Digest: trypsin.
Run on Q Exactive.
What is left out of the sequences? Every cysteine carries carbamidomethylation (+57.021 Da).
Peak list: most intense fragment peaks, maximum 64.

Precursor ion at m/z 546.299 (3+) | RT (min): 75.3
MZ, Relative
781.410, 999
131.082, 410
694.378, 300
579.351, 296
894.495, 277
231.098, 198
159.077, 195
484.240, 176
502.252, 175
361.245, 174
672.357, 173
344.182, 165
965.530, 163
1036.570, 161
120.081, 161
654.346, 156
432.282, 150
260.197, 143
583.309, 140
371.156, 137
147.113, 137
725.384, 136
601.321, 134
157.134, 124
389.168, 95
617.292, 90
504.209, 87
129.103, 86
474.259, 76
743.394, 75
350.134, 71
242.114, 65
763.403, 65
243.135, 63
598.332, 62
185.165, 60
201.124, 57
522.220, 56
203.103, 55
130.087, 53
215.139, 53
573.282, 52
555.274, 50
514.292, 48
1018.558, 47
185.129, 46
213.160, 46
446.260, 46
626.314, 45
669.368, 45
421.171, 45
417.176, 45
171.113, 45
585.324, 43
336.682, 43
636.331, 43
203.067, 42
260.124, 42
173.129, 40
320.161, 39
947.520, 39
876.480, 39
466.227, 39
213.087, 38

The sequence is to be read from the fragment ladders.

Neutral mass 1635.875 Da (precursor m/z 546.299, 3+).

Take water plus a proton (19.018) as the start and read the y series from the C-terminus:
y1 147.113: +128.095 = K
y2 260.197: +113.084 = L/I
y3 361.245: +101.048 = T
y4 432.282: +71.037 = A
y5 579.351: +147.069 = F
y6 694.378: +115.027 = D
y7 781.410: +87.032 = S
y8 894.495: +113.085 = L/I
y9 965.530: +71.035 = A
y10 1036.570: +71.040 = A
Interval from the last y ion to the full peptide (MH+): 600.31 = an unassigned stretch

Reading from the N-terminal end, the b series starts at a proton (1.007):
b2 159.077: +158.070 = a gap that may be A + S, or G + T (this step gives no order)
b3 260.124: +101.047 = T
b4 389.168: +129.044 = E
b5 502.252: +113.084 = L/I
b6 601.321: +99.069 = V
b7 672.357: +71.036 = A
b8 743.394: +71.037 = A

These singly charged ions give only part of the sequence: <158.070>TELVAALSDFATLK. Each L may be isoleucine.

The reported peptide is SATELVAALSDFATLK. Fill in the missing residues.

SA accounts for the 158.070 gap (calc. 158.069).
Calculated mass 1635.872 Da; observed 1635.875 Da.

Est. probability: 0.99
Marked peaks: 120.081 = immonium F | 129.103 = y1-H2O | 130.087 = y1-NH3 | 131.082 = a2 | 147.113 = y1 | 157.134 = AL-CO internal | 159.077 = b2 | 171.113 = VA internal | 173.129 = LS-CO internal | 185.129 = AL internal | 185.165 = LV-CO internal | 201.124 = LS internal | 203.067 = SD internal | 203.103 = TE-CO internal | 213.087 = TE-H2O internal | 213.160 = LV internal | 215.139 = TL internal | 231.098 = TE internal | 242.114 = b3-H2O | 243.135 = EL internal | 260.124 = b3 | 260.197 = y2 | 320.161 = FAT internal | 344.182 = TEL internal | 350.134 = SDF internal | 361.245 = y3 | 371.156 = b4-H2O | 389.168 = b4 | 421.171 = SDFA internal | 432.282 = y4 | 474.259 = a5 | 484.240 = b5-H2O | 502.252 = b5 | 579.351 = y5 | 583.309 = b6-H2O | 601.321 = b6 | 654.346 = b7-H2O | 672.357 = b7 | 694.378 = y6 | 725.384 = b8-H2O | 743.394 = b8 | 763.403 = y7-H2O | 781.410 = y7 | 876.480 = y8-H2O | 894.495 = y8 | 947.520 = y9-H2O | 965.530 = y9 | 1018.558 = y10-H2O | 1036.570 = y10